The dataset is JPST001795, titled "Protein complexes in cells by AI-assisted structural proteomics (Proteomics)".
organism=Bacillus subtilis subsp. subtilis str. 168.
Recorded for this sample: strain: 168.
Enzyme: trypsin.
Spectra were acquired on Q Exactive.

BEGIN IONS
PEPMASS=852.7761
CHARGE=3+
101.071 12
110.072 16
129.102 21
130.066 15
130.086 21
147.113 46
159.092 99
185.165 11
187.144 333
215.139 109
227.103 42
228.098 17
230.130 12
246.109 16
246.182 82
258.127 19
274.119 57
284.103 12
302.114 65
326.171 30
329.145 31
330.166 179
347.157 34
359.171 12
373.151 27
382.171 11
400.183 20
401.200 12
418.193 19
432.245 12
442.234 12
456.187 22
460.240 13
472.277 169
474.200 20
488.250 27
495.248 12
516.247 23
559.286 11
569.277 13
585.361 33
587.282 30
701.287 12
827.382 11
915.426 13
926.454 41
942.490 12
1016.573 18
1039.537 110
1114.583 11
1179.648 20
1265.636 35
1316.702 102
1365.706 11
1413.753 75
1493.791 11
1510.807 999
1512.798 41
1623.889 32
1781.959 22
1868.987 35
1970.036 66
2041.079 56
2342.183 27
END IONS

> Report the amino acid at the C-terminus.
Residue: lysine (K).

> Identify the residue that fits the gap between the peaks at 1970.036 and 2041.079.
The gap is 71.043, which matches alanine (A), residue mass 71.037.

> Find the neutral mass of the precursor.
Using (m/z − 1.00728) × 3, the mass is 2555.306 Da.

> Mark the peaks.
147.113 is y1 +K, 246.182 is y2 +V, 472.277 is y4 +PE, 585.361 is y5 +L, 1016.573 is y9, 1179.648 is y10 +Y, 1316.702 is y11 +H, 1413.753 is y12 +P, 1510.807 is y13 +P, 1623.889 is y14 +I, 1781.959 is y16 +SA, 1868.987 is y17 +S, 1970.036 is y18 +T, 2041.079 is y19 +A, 2342.183 is y21 +DW, 215.139 is b2 +TL, 330.166 is b3 +D, 516.247 is b4 +W, 587.282 is b5 +A, 129.102 is y1-H2O, 130.086 is y1-NH3, 1493.791 is y13-NH3, 569.277 is b5-H2O, 915.426 is b9-H2O, 187.144 is a2, 488.250 is a4, 559.286 is a5, 227.103 is PE internal, 228.098 is SSA-H2O internal, 246.109 is SSA internal, 274.119 is DW-CO internal, 302.114 is DW internal, 326.171 is PEV internal, 347.157 is ATSS internal, 359.171 is WAT internal, 373.151 is DWA internal, 474.200 is DWAT internal, 110.072 is H immonium, 159.092 is W immonium

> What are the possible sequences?
1. TLDWATSSAIPPHYNFAVLPEVK	99%